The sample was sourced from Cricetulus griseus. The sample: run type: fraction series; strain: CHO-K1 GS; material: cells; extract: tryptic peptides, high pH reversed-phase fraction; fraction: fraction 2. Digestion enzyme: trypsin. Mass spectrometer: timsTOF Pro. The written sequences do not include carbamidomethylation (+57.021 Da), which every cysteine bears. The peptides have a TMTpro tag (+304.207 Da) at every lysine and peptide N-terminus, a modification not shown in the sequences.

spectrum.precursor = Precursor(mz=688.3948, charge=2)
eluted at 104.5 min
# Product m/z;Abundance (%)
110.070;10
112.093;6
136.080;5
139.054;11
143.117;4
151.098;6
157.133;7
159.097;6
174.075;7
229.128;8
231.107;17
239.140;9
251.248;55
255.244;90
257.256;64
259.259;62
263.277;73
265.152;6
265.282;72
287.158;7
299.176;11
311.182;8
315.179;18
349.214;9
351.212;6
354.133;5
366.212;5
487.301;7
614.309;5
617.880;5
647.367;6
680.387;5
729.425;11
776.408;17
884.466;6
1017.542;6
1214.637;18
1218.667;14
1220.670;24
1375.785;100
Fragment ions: y4 = 487.301; b3 = 647.367; y6 = 729.425; b4 = 776.408; b6 = 1017.542; p = 1375.785
ID: LNDELQALR (90%)
Mods: only the fixed ones | Chemical formula: C53[13C]7H103N15[15N]2O19 | Calculated monoisotopic mass: 1374.7792 Da | Precursor mass error: -3.0 ppm | Cleavages seen: 4 of 8 | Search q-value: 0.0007 | Precursor neutral mass: 1374.775 Da | Order not shown by the fragments: L1-D3, A7-R9